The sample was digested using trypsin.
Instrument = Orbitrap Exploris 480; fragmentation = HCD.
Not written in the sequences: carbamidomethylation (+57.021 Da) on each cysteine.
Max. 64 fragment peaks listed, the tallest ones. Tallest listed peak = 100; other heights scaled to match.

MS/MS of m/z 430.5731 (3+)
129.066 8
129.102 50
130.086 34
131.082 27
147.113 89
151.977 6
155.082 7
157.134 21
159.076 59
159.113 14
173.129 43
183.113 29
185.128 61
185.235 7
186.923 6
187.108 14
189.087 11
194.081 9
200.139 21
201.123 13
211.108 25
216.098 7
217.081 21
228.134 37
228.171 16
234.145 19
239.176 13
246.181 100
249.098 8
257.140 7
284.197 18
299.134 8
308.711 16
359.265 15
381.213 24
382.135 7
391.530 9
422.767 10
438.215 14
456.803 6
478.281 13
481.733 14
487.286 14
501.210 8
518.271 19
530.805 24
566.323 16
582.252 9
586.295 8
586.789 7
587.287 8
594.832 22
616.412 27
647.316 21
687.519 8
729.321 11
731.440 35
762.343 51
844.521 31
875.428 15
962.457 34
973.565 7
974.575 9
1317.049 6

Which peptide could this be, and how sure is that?
  TGASELDSRLLK | almost certain

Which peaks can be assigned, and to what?
y1+: 147.113
b2+: 159.076
y1-H2O+: 129.102
y6+: 731.440
y1-NH3+: 130.086
y7+: 844.521
a2+: 131.082
y5+: 616.412
y9++: 530.805
y11++: 594.832
y5++: 308.711
y10++: 566.323
y8++: 487.286
y8-H2O++: 478.281
y7++: 422.767
b4-H2O+: 299.134
internal-GAS: 216.098
y8+: 973.565

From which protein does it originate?
Protein piccolo-like (LOC113493897, A0A7E5VHF1), residues 1059 to 1070.

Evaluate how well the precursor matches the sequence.
The computed m/z is 430.5735; the error is therefore -0.9 ppm.

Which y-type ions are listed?
y1, y5, y6, y7, y8, y9, y10 and y11.